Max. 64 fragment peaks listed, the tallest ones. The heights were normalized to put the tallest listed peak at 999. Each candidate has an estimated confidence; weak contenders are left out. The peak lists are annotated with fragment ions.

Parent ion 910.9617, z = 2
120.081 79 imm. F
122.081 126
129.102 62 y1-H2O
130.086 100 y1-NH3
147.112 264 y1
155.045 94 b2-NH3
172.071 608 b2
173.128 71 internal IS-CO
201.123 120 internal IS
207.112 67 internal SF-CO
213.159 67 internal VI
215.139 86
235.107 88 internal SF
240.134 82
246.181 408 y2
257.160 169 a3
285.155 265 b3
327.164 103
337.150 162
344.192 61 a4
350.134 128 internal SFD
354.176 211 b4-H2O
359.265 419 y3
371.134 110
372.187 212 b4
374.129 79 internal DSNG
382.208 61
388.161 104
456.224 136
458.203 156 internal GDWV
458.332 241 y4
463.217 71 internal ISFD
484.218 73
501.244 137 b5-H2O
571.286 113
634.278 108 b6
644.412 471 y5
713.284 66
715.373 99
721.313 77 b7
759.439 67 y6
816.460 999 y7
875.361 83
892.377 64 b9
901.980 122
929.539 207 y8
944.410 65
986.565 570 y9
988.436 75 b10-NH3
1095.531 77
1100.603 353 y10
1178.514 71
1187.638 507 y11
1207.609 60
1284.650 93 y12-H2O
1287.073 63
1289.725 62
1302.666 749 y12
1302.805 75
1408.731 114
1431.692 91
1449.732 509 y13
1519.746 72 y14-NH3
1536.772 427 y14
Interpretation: GNISFDSNGIGDWVIVK (confident, 99%)
Modified residues: none
Error: -0.9 ppm
Explained intensity: 81%
Bonds covered: 15 of 16
Neutral mass: 1819.909 Da

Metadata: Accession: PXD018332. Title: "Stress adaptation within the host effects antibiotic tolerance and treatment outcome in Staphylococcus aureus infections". Taxonomy: Staphylococcus aureus. Recorded for this sample: extract: insoluble protein fraction, trypsin digest. Cleavage enzyme: trypsin. Mass spectrometer: Q Exactive.